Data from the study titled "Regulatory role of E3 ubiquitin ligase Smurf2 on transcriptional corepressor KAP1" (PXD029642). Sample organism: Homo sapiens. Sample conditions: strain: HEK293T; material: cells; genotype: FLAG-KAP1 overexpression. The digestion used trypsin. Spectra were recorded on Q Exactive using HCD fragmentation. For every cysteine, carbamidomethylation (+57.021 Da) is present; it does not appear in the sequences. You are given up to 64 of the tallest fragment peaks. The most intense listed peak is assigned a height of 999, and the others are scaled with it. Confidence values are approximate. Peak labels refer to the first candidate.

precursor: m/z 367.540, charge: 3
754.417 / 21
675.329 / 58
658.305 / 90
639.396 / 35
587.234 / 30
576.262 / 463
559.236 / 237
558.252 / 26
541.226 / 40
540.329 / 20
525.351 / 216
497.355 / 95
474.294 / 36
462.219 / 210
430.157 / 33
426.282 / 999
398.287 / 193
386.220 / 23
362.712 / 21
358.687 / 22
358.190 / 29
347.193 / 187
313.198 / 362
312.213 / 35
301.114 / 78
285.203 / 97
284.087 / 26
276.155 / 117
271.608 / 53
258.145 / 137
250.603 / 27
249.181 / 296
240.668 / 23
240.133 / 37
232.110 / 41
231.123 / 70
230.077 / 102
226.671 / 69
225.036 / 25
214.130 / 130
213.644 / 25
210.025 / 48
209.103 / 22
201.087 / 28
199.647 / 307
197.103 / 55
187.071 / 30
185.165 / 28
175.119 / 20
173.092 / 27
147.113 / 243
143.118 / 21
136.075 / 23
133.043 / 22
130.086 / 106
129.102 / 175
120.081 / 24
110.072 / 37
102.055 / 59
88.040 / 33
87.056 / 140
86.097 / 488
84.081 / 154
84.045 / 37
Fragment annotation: 426.282: b4; 86.097: immonium L/I; 576.262: y5; 313.198: b3; 147.113: y1; 559.236: y5-NH3; 525.351: b5; 462.219: y4; 398.287: a4; 347.193: y3; 129.102: y1-H2O; 84.081: immonium K-NH3; 87.056: immonium N; 258.145: y2-H2O; 214.130: b2; 276.155: y2; 130.086: y1-NH3; 230.077: internal-ND; 285.203: a3; 497.355: a5; 658.305: y6-NH3; 301.114: internal-NDA; 675.329: y6; 197.103: b2-NH3; 639.396: b6; 430.157: internal-NDAQ[Deamidated]; 88.040: immonium D; 187.071: internal-DA; 201.087: internal-AQ[Deamidated]; 173.092: internal-AQ[Deamidated]-CO; 558.252: y5-H2O; 213.644: b4^2; 754.417: b7
Sequence: GRVLVNDAQ[Deamidated]K
Confidence in the match: 99%
Elemental formula: C46H81N15O16
Protein: Transcription intermediary factor 1-beta (TRIM28, Q13263)
Position in protein: 310-319
Organism: Homo sapiens
Neutral mass: 1099.598 Da